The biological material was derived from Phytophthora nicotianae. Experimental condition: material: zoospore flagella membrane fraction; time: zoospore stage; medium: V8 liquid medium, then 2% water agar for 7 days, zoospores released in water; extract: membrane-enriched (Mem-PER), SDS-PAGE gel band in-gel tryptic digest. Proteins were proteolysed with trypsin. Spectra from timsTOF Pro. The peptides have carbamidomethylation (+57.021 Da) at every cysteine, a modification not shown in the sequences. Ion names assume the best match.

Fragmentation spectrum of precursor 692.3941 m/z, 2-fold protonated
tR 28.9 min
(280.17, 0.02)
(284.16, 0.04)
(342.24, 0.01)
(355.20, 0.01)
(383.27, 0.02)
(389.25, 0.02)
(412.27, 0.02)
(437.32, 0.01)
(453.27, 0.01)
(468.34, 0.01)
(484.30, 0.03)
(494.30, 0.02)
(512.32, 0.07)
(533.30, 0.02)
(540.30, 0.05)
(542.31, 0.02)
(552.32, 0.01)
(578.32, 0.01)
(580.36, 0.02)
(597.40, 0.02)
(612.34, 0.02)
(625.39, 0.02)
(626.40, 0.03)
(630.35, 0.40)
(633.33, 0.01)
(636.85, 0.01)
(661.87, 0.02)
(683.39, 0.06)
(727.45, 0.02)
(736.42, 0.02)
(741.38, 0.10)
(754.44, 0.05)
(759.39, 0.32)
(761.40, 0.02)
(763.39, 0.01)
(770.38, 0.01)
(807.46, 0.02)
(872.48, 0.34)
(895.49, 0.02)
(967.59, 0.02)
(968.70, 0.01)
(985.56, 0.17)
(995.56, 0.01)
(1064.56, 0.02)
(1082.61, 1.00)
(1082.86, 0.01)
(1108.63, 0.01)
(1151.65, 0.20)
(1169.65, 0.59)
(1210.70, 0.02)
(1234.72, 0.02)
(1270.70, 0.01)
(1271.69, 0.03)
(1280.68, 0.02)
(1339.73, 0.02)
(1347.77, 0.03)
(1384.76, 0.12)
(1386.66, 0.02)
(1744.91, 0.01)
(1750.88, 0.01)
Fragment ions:
b3-H2O	284.16
b5-H2O	494.30
b5	512.32
y10-NH3++	533.30
a6	597.40
y6-H2O	612.34
b6	625.39
y6	630.35
p-H2O++	683.39
b7-H2O	736.42
y7-H2O	741.38
b7	754.44
y7	759.39
y8	872.48
y9	985.56
y10	1082.61
b11	1108.63
y11-H2O	1151.65
y11	1169.65
y12	1270.70
Sequence: LTSPLLEPGSIEK
Estimated confidence: 99%
Modified residues: none | Molecular formula: C62H106N14O21 | Theoretical neutral mass: 1382.7657 Da | Cleavages seen: 8 of 12 | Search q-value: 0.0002 | Protein: Proteasome subunit alpha type (AM587_10011840, W2G0V2) | Location: 54-66